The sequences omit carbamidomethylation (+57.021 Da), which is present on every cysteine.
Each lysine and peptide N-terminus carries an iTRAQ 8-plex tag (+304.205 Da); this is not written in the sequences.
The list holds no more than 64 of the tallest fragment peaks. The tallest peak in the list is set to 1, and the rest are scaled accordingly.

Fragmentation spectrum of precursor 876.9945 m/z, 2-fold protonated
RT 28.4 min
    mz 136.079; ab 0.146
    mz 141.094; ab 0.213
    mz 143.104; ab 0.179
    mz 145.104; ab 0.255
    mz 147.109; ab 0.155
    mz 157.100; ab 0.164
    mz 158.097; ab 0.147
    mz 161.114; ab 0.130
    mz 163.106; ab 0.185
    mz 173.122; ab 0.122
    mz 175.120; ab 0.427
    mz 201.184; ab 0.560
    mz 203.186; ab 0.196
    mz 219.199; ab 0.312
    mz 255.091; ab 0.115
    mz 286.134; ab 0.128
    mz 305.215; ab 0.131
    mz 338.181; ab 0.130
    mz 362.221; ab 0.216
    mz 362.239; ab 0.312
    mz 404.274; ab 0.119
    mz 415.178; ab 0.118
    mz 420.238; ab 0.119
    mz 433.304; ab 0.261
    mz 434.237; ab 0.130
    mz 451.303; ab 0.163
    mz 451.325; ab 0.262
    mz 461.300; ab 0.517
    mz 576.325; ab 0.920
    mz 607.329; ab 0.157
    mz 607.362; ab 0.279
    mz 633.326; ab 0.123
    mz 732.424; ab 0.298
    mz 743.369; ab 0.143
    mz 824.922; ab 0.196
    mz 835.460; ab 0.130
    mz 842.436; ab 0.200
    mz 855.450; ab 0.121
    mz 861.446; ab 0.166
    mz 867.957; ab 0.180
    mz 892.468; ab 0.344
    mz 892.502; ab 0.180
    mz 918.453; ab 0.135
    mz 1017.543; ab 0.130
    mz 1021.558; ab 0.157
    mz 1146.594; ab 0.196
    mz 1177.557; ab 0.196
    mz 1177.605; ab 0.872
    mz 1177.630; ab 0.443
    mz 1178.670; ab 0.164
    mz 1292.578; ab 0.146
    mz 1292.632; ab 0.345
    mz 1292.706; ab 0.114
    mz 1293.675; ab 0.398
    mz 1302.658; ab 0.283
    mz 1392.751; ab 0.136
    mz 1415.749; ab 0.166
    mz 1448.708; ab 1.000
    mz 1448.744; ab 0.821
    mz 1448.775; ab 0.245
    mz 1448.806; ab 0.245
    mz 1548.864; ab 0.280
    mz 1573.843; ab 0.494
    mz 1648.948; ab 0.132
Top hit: GVDGVEGVEGVLYR
Probability: 0.99
PTMs: only the fixed ones | Precursor error: +21.9 ppm | Matched intensity: 33% | Backbone bonds with an ion: 10 of 13 | Observed mass: 1751.974 Da
Matched peaks: y1 (175.120), y2 (338.181), y5 (607.362), y7 (835.460), y8 (892.502), y11 (1177.630), y12 (1292.632), b1 (362.239), b2 (461.300), b3 (576.325), b5 (732.424), b6 (861.446), b8 (1017.543), b9 (1146.594), b12 (1415.749), y3-17 (434.237), a2 (433.304), p-18^2 (867.957), internal-EGVE (415.178), immonium Y (136.079)

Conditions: The sample was obtained from Arachis hypogaea. Sample details: run type: fraction series; material: shell; extract: high-pH reversed-phase peptide fraction; itraq channels: mixed treatment conditions. For digestion, trypsin was used. Instrument | TripleTOF 5600.